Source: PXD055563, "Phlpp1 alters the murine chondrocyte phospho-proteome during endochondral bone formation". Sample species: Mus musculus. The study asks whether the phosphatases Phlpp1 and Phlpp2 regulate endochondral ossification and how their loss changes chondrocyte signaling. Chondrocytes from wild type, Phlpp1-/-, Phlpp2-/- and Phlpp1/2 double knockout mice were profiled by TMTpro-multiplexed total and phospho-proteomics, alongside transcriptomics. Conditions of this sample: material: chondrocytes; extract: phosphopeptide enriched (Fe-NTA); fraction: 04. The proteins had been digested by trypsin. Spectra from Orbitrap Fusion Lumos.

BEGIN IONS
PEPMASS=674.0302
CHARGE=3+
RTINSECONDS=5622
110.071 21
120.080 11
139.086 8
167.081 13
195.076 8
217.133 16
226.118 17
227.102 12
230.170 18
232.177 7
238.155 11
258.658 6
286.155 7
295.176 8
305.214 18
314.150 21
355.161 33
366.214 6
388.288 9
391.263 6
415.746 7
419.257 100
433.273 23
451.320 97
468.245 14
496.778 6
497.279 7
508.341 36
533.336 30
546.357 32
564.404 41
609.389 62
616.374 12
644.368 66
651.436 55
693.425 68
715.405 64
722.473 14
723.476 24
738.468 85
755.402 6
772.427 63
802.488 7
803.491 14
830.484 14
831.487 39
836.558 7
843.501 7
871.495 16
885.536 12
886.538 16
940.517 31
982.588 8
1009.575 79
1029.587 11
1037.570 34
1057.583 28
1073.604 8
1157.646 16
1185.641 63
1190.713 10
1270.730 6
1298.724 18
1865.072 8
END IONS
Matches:
1. (+304.21)-NPQAGVS(+79.97)PFSSLK(+304.21) [0.99]
Modifications: a TMTpro tag on the N-terminus, phosphorylation on S7 and a TMTpro tag on K13
Formula: C75[13C]14H145N18[15N]4O28P
Error: +0.0 ppm
Explained intensity: 46%
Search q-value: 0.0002
Precursor neutral mass: 2019.069 Da
Residues the ladder does not order: P2-Q3
Marked peaks: 451.32 [y1] | 564.40 [y2] | 651.44 [y3] | 738.47 [y4] | 885.54 [y5] | 982.59 [y6] | 419.26 [b1] | 644.37 [b3] | 715.41 [b4] | 772.43 [b5] | 871.50 [b6] | 755.40 [b5-NH3] | 940.52 [b7-H3PO4] | 1037.57 [b8-H3PO4] | 391.26 [a1] | 616.37 [a3] | 843.50 [a6] | 226.12 [internal PQ] | 120.08 [immonium F] | 305.21 [whole tag]
Probably co-isolated: (+304.21)-QLFHPEQLITGK(+304.21) (3+), giving 508.34 [y2] | 546.36 [b2] | 609.39 [y3] | 693.43 [b3] | 722.47 [y4] | 830.48 [b4]